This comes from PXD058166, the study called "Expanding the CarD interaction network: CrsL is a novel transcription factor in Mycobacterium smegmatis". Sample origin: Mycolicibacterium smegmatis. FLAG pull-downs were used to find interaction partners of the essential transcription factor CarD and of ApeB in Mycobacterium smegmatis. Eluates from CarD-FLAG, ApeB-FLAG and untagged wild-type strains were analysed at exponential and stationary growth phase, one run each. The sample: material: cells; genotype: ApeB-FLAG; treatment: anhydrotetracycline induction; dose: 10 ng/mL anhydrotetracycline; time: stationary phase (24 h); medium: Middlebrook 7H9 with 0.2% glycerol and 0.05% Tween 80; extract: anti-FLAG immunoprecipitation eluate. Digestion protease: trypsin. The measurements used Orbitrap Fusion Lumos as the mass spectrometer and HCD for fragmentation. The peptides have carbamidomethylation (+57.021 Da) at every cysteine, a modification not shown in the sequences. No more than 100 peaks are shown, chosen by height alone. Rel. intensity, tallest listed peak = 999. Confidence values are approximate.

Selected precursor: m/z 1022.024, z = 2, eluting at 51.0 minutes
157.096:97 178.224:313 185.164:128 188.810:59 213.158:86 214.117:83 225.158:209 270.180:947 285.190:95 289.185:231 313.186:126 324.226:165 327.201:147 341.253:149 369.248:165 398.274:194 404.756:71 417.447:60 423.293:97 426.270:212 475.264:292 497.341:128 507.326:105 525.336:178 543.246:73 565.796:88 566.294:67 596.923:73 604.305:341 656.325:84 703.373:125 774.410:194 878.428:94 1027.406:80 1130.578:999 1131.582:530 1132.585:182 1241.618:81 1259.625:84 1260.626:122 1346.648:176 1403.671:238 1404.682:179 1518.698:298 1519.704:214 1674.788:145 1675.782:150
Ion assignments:
289.185: y3
475.264: y4
604.305: y5
703.373: y6
774.410: y7
1130.578: y11
565.796: y11^2
1259.625: y12
1346.648: y13
1403.671: y14
1518.698: y15
1674.788: y17
157.096: b2
270.180: b3
369.248: b4
426.270: b5
525.336: b6
1241.618: y12-H2O
878.428: y18-H2O^2
507.326: b6-H2O
341.253: a4
398.274: a5
497.341: a6
185.164: internal-VL-CO
213.158: internal-VL
566.294: y11^2 13C
1131.582: y11 13C
1132.585: y11 13C2
1260.626: y12 13C
1404.682: y14 13C
1519.704: y15 13C
1675.782: y17 13C
Rank 1: GVLVGVDGSEPSTAAVEWAAK
Confidence: confident
Modified residues: none
Molecular formula: C90H143N23O31
Monoisotopic mass: 2042.0320 Da
Matched intensity: 81%
Backbone bonds with an ion: 14 of 20
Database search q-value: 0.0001
Species: Mycolicibacterium smegmatis
Precursor neutral mass: 2042.033 Da